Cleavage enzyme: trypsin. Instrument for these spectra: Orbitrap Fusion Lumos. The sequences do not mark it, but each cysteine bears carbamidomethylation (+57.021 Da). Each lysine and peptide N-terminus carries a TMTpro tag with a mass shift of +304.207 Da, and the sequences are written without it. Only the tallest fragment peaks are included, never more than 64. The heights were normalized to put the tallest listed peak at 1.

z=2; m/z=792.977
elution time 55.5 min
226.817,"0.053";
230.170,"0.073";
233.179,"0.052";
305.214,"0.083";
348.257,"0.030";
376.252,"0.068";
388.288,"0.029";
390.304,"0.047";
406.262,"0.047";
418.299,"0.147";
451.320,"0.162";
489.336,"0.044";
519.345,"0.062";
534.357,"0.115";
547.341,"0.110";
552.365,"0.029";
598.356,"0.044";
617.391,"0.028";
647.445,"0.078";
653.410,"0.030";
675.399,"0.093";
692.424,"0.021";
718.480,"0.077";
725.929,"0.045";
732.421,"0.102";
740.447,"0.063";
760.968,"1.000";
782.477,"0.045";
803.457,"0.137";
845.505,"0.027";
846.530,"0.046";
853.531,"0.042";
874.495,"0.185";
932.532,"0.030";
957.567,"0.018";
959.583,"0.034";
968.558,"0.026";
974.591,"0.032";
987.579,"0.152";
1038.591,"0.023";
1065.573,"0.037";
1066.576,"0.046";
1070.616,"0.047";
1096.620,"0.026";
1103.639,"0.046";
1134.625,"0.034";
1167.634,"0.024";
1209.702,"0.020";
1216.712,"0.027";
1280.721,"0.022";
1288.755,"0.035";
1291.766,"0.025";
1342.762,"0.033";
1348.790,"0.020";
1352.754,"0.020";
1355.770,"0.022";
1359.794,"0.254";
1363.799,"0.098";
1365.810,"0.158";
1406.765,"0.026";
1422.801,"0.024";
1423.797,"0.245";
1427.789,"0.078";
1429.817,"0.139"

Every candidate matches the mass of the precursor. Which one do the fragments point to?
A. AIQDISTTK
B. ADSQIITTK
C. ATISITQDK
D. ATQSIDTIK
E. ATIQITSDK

A, namely AIQDISTTK. Count the b and y ions that match: 15 for A, 7 for B, 4 for C, 4 for D and 4 for E.

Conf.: 0.99
Interpreted peaks: {"cleaved tag": 305.21, "a1": 348.26, "b1": 376.25, "y1": 451.32, "b2": 489.34, "y2-H2O": 534.36, "y2": 552.37, "b3": 617.39, "y3": 653.41, "b4": 732.42, "y4": 740.45, "b5": 845.51, "y5": 853.53, "b6": 932.53, "y6": 968.56, "y7": 1096.62, "b8": 1134.63, "y8": 1209.70}
Likely interfering peptide: LEQQALM[Oxidation]K [z=2] - b2 547.34, y2 598.36, b3 675.40, y4 782.48, b4 803.46, b5 874.50, b6 987.58, y6 1038.59, y7 1167.63